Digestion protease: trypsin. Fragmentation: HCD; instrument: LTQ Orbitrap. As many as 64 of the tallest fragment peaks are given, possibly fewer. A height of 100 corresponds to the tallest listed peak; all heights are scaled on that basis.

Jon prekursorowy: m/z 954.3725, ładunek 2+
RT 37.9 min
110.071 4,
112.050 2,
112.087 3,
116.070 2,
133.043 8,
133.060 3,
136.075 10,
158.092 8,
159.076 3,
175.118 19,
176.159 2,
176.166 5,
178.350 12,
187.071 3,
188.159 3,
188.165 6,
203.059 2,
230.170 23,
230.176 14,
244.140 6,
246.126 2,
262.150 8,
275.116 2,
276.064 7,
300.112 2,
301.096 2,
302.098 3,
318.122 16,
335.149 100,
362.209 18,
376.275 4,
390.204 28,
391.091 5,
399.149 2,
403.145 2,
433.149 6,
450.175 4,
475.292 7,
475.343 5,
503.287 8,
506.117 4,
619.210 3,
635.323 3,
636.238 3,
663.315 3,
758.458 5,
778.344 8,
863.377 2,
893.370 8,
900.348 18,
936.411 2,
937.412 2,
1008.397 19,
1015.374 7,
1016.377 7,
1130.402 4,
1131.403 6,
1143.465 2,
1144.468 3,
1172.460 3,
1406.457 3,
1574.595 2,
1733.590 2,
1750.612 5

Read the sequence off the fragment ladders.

The neutral mass calculated from the precursor m/z 954.3725 and charge 2+ is 1906.730 Da.

y ions: C-terminus first, starting mass water plus a proton (19.018):
y1 175.118: +156.100 = R
y2 335.149: +160.031 = C(+57.02)
y3 450.175: +115.026 = D
y 636.238: +186.063 = possibly W, or A + D, or E + G (order not shown)
y 900.348: +264.110 = possibly T + Y (order not shown)
y 1015.374: +115.026 = D
y 1130.402: +115.028 = D
MH+ exceeds the last y ion by 777.34, corresponding to a stretch that the mass alone does not identify

The b series is read from the N-terminus and starts from a proton (1.007):
b1 390.204: +389.197 = C(+57.02) with the terminal +229.16
b2 503.287: +113.083 = L/I
b3 663.315: +160.028 = C(+57.02)
b4 778.344: +115.029 = D
b5 893.370: +115.026 = D
b6 1008.397: +115.027 = D

Reading, N- to C-terminus: [+229.1629]-C[+57.0215]LC[+57.0215]DDD(264.110 Da)(186.063 Da)DC[+57.0215]R (unresolved stretches are given as masses). Any L could be I.

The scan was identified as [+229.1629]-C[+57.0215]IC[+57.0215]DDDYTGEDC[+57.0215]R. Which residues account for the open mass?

- YT: calculated 264.111, observed 264.110
- GE: calculated 186.064, observed 186.063
Calculated mass 1906.733 Da; observed 1906.730 Da.

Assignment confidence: 0.99
Fragment matches:
mz,ion
175.118,y1
335.149,y2
450.175,y3
636.238,y5
900.348,y7
1015.374,y8
1130.402,y9
390.204,b1
503.287,b2
663.315,b3
778.344,b4
893.370,b5
1008.397,b6
158.092,y1-NH3
318.122,y2-NH3
433.149,y3-NH3
619.210,y5-NH3
362.209,a1
475.292,a2
635.323,a3
159.076,TG internal
187.071,GE internal
276.064,C[+57.0215]D internal
302.098,GED internal
391.091,C[+57.0215]DD internal
403.145,TGED internal
506.117,C[+57.0215]DDD internal
112.087,imm. R-NH3
133.043,imm. C(cam)
136.075,imm. Y
230.170,tag ion
1016.377,y8 isotope